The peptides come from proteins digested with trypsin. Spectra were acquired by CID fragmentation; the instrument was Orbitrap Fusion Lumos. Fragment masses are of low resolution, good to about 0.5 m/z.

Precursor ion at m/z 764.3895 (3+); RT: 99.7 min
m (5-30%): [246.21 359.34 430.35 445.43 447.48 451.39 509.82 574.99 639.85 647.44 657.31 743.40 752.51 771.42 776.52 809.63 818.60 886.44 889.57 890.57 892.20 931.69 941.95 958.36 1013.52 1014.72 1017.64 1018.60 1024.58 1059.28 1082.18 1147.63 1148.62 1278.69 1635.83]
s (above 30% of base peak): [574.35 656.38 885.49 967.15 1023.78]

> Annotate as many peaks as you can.
246.21	y2
359.34	y3
430.35	y4
445.43	b5(2+)
509.82	b6(2+)
574.35	b7(2+)
639.85	b8(2+)
647.44	b3
656.38	y6
657.31	y6 iso1
771.42	y7
776.52	b4
809.63	b11-H2O(2+)
818.60	b11(2+)
885.49	y8
886.44	y8 iso1
889.57	b5
890.57	b5 iso1
931.69	b13(2+)
967.15	b14(2+)
1013.52	y9
1018.60	b6
1023.78	b15(2+)
1059.28	b16(2+)
1147.63	b7
1148.62	b7 iso1
1278.69	b8
1635.83	b11

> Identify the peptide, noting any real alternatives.
(+304.21)-TLQELEEMQNDPEAIAR
Match confidence: 99%

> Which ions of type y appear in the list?
y2, y3, y4, y6, y7, y8 and y9.

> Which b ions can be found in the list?
b3, b4, b5, b6, b7, b8, b11, b13, b14, b15 and b16.

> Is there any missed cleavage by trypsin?
None were missed.